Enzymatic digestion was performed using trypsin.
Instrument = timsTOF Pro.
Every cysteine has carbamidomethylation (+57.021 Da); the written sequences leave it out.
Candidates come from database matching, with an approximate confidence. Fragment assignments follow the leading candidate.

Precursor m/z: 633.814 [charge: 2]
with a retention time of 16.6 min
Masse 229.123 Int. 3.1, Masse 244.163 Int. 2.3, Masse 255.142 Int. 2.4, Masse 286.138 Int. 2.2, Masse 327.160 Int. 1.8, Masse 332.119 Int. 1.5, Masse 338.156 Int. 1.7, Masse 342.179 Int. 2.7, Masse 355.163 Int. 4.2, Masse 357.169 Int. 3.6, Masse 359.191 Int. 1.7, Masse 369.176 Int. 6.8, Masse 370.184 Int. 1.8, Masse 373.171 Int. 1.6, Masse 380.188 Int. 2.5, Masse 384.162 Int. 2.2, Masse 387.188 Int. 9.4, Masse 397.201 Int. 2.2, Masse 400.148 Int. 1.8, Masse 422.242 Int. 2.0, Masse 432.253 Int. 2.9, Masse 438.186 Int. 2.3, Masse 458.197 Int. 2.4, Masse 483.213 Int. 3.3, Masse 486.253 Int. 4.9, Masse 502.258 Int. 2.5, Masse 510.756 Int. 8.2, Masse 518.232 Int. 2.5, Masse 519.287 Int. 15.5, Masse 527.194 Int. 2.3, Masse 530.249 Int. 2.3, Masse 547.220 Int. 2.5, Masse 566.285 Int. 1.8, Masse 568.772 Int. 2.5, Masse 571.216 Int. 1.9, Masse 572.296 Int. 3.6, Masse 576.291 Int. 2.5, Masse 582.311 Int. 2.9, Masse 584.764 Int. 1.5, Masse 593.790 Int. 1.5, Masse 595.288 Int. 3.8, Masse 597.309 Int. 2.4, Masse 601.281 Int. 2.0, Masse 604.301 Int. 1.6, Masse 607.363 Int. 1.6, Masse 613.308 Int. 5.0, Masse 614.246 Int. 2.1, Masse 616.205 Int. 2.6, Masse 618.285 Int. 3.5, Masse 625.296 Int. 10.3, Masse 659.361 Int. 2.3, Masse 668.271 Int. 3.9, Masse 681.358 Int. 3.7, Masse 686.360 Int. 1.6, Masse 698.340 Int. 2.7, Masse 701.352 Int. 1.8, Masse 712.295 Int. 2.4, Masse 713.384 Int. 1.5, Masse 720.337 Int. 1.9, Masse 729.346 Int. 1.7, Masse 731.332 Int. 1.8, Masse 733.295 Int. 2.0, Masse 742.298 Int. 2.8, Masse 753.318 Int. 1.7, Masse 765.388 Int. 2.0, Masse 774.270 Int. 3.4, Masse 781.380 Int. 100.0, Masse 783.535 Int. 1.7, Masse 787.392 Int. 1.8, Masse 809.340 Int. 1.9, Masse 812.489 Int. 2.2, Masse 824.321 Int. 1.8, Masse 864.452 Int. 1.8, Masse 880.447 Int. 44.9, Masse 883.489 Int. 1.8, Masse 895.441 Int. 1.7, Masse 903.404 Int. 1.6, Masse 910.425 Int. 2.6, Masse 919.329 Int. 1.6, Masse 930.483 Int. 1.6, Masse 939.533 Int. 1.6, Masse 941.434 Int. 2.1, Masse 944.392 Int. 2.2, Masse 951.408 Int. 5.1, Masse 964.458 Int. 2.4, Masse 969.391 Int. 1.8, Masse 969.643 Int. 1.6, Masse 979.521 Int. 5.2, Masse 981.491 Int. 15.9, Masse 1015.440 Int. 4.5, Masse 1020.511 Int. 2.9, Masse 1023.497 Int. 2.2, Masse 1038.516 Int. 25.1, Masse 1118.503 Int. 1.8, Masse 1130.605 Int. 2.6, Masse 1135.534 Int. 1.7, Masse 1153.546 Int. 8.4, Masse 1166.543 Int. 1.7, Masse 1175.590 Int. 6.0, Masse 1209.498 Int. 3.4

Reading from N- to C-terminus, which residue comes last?
R, arginine.

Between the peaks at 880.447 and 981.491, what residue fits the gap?
It works out to 101.044, which fits threonine (T) (residue mass 101.048).

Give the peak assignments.
432.25: y4
519.29: y5
781.38: y7
880.45: y8
981.49: y9
1038.52: y10
1153.55: y11
286.14: b3
387.19: b4
486.25: b5
502.26: y5-NH3
964.46: y9-NH3
1020.51: y10-H2O
510.76: y10-H2O++
1135.53: y11-H2O
369.18: b4-H2O
359.19: a4
625.30: precursor-NH3++
373.17: int(DGTV)

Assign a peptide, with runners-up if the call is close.
IDGTVFDSSVAR (near certain, 99%)

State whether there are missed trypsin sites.
No, none.